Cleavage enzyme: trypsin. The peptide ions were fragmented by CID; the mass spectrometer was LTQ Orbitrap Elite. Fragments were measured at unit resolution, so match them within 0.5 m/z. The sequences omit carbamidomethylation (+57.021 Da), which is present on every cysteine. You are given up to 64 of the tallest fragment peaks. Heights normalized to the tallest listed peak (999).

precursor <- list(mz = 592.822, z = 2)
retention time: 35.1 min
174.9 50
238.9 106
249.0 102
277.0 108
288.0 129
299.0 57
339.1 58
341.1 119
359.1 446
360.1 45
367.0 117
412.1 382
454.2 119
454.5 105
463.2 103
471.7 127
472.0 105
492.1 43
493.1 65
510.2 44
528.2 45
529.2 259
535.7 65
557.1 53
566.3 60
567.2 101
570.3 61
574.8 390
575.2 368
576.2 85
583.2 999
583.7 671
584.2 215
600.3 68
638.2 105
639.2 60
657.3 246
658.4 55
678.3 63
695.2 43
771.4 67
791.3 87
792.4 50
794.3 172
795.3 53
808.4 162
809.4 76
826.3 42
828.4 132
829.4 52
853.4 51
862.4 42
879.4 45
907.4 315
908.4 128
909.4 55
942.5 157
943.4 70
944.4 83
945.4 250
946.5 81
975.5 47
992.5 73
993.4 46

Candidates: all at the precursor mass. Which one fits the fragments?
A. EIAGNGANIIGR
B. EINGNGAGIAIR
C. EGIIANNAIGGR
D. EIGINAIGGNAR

Which one? B, EINGNGAGIAIR. How many b and y ions does each candidate match? 4 for A, 13 for B, 2 for C and 6 for D.

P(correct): 99%
Peak assignments: 174.9 y(1) | 288.0 y(2) | 359.1 y(3) | 529.2 y(5) | 600.3 y(6) | 657.3 y(7) | 771.4 y(8) | 828.4 y(9) | 942.5 y(10) | 471.7 y(10)++ | 826.3 b(9) | 341.1 y(3)-H2O | 454.2 y(4)-H2O | 339.1 b(3)-H2O | 510.2 b(5)-H2O | 567.2 b(6)-H2O | 638.2 b(7)-H2O | 695.2 b(8)-H2O | 808.4 b(9)-H2O | 879.4 b(10)-H2O | 992.5 b(11)-H2O | 557.1 a(6) | 583.7 prec-H2O++ | 360.1 y(3) isotope | 658.4 y(7) isotope | 829.4 y(9) isotope | 943.4 y(10) isotope